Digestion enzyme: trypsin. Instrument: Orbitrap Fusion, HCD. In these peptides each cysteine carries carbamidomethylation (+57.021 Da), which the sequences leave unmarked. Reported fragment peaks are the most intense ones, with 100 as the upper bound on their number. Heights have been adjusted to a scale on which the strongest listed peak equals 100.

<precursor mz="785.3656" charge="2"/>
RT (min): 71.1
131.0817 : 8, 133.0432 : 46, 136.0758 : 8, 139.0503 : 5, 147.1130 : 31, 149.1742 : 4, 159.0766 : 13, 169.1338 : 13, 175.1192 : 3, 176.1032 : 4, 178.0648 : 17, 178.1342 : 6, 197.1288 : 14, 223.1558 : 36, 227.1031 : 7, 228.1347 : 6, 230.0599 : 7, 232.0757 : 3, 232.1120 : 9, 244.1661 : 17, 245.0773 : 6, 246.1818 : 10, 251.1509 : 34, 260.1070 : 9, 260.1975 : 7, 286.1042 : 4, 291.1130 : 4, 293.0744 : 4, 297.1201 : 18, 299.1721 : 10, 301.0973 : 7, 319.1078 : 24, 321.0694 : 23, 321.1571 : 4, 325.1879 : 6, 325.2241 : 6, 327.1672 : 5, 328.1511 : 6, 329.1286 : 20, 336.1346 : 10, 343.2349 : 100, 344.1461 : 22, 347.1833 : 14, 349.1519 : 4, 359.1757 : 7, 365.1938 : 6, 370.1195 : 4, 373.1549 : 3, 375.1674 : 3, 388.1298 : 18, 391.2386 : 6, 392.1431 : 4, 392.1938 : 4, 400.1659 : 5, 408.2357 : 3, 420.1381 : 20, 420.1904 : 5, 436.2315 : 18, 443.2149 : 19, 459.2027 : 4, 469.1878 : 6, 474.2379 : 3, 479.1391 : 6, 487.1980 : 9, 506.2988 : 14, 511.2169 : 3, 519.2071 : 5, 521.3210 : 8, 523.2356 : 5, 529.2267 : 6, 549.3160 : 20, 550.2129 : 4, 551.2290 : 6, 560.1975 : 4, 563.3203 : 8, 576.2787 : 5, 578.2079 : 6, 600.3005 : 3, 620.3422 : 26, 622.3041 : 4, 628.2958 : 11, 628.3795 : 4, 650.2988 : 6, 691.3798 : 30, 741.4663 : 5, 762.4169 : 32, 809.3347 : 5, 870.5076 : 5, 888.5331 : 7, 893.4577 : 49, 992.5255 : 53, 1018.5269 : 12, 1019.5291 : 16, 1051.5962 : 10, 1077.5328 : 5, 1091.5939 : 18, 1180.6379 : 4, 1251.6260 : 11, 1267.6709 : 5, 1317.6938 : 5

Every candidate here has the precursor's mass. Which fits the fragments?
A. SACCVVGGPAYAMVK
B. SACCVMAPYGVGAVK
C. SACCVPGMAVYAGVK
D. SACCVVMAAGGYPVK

D, SACCVVMAAGGYPVK. The number of matched b and y ions is 10 for A, 9 for B, 9 for C and 16 for D.

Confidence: 99%
Peaks accounted for: 131.08 a(2); 133.04 immonium C(cam); 136.08 immonium Y; 147.11 y(1); 159.08 b(2); 246.18 y(2); 291.11 a(3); 301.10 b(3)-H2O; 319.11 b(3); 325.22 y(3)-H2O; 343.23 y(3); 349.15 internal-AGGY; 359.18 internal-CVV; 375.17 internal-GGYP; 420.14 internal-CCV; 479.14 b(4); 506.30 y(4); 519.21 internal-CCVV; 550.21 a(5); 560.20 b(5)-H2O; 563.32 y(5); 578.21 b(5); 620.34 y(6); 691.38 y(7); 762.42 y(8); 893.46 y(9); 992.53 y(10); 1091.59 y(11); 1251.63 y(12)
Likely interfering peptide: HLNALPETSNVMLK (2+, m/z 783.92): 251.15 b(2); 260.20 y(2); 365.19 b(3); 391.24 y(3); 436.23 b(4); 549.32 b(5); 1018.53 y(9); 1077.53 b(10)